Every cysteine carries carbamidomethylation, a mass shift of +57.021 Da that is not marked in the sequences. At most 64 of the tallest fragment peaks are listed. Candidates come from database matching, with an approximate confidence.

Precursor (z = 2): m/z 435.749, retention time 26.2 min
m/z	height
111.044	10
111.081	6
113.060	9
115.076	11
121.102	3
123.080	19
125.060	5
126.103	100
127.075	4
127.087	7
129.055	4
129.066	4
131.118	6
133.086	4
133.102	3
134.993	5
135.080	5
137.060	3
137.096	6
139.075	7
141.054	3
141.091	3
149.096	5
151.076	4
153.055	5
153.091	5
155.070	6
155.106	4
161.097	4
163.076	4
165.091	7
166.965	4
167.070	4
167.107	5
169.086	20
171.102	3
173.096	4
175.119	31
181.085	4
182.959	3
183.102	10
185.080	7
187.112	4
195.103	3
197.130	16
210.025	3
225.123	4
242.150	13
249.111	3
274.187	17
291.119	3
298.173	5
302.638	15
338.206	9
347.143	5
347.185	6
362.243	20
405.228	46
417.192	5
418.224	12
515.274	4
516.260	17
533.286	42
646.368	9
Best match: (-17.03)-QILQMVR [98%]
Modifications: cyclisation to pyroglutamate on the N-terminus | Chemical formula: C38H67N11O10S | Explained intensity: 31% | Backbone bonds with an ion: 5 of 6 | Source protein: Vacuolar ATP synthase subunit E (LOC100841638, A0A0Q3GCU2) | Residues: 9-15 | Protein's organism: Brachypodium distachyon | Measured neutral mass: 869.483 Da
What each peak is:
| m/z | ion |
|---|---|
| 405.228 | y3 |
| 533.286 | y4 |
| 175.119 | y1 |
| 516.260 | y4-17 |
| 274.187 | y2 |
| 197.130 | a2 |
| 338.206 | b3 |
| 646.368 | y5 |
| 225.123 | b2 |
| 515.274 | y4-18 |

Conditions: The biological source of the sample is Brachypodium distachyon. The sample: material: leaf; health: healthy; extract: co-immunoprecipitation eluate, in-gel trypsin digest. The proteins underwent trypsin digestion. Instrument used: Q Exactive HF. Fragmentation used: HCD.